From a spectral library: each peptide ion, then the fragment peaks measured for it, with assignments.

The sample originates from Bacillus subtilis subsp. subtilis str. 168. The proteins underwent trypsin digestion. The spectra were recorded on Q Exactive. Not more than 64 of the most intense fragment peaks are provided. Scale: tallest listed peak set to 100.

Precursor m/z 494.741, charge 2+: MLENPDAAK
102.055 3 imm. E
104.017 9
104.053 38 imm. M
110.072 21
120.081 90
127.087 16
128.578 3
129.103 29 y1-H2O
130.086 9 y1-NH3
136.076 15
143.118 13
147.059 7
147.113 18 y1
155.081 10
158.093 6
172.116 35
173.130 25
175.119 23
187.090 4
191.118 13
201.124 10 y2-NH3
211.806 30
213.088 4
217.137 100 a2
219.112 5
224.101 4
243.134 7
245.132 16 b2
273.181 6
284.124 9 int PDA
289.187 13 y3
294.182 4
325.048 3
465.288 6
486.268 13
501.268 27 y5
568.773 4
615.308 9 y6
633.310 7
716.356 12
726.344 8 y7-H2O
744.352 29 y7
857.440 7 y8
Confidence in the match: high, 99%

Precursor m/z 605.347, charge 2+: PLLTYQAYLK
102.056 16
104.391 3
120.081 22
128.917 3
129.102 10 y1-H2O
130.050 4
130.086 9 y1-NH3
136.076 17 imm. Y
147.113 15 y1
148.087 3
181.096 3
183.150 100 a2
187.071 12
187.145 4 int LT-CO
192.069 5
210.301 26
210.327 3
211.144 57 b2
215.140 4 int LT
230.114 5
260.197 7 y2
260.466 3
292.129 6 int YQ
324.228 3 b3
329.147 6
343.199 4
393.175 3 int TYQ
423.261 7 y3
464.212 5 int TYQA
494.302 3 y4
534.008 6
672.371 3
785.425 7 y6
886.464 24 y7
999.549 28 y8
1112.645 4 y9
Confidence in the match: high, 99%

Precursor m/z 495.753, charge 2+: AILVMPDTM
104.053 14 imm. M
110.072 23
117.866 6
120.081 32
133.032 20
136.077 16
140.529 7
150.059 65 y1
157.134 100 a2
158.092 7
173.128 11
175.119 19
185.129 54 b2
185.165 19 int LV-CO
213.087 31 int PD
213.159 19 int LV
217.084 11 int DT
240.133 7
251.105 27 y2
298.214 47 b3
314.135 20 int PDT
348.118 7 y3-H2O
353.219 9
397.277 8 b4
445.175 29 y4-H2O
463.185 27 y4
499.560 7
549.315 22
594.223 8 y5
594.396 20
664.341 12
707.477 7
744.353 9
Confidence in the match: high, 99%